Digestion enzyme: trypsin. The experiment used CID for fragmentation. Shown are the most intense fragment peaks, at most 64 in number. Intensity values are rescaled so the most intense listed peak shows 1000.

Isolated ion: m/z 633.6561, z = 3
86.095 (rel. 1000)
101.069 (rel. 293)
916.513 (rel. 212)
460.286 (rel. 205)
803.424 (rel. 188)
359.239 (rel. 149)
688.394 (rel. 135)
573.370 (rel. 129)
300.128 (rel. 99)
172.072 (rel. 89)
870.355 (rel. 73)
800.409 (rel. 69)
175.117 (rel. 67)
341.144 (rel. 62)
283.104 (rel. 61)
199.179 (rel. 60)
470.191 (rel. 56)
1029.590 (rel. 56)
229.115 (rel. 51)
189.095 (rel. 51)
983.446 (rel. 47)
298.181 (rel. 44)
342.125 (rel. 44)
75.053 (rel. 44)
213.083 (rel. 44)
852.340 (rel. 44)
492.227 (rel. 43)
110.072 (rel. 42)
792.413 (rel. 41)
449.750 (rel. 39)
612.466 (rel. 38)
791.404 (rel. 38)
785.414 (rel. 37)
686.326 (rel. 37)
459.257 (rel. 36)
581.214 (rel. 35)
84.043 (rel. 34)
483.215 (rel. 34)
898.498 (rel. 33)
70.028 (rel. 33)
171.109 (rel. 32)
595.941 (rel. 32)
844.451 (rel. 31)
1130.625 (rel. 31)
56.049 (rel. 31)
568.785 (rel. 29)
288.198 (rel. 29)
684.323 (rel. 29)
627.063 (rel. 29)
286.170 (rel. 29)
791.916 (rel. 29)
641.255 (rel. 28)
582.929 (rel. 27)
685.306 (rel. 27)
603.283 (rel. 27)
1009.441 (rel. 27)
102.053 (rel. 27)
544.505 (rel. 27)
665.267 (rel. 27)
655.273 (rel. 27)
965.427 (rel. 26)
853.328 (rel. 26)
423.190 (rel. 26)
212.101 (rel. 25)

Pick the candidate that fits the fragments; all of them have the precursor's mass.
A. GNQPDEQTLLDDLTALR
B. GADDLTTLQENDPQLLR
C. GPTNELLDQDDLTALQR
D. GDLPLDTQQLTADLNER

The answer is A. Matching b and y ions: 16 for A, 2 for B, 1 for C and 1 for D.

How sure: confident
Peaks accounted for: 175.12 (y1), 288.20 (y2), 359.24 (y3), 460.29 (y4), 573.37 (y5), 688.39 (y6), 803.42 (y7), 916.51 (y8), 1029.59 (y9), 1130.63 (y10), 800.41 (y14²⁺), 172.07 (b2), 300.13 (b3), 641.26 (b6), 870.36 (b8), 983.45 (b9), 785.41 (y7-H2O), 898.50 (y8-H2O), 449.75 (y8-H2O²⁺), 791.40 (y14-H2O²⁺), 283.10 (b3-NH3), 852.34 (b8-H2O), 853.33 (b8-NH3), 965.43 (b9-H2O), 229.12 (internal LD), 341.14 (internal QPD), 84.04 (imm(E-H2O)), 86.10 (imm(L/I)), 101.07 (imm(Q))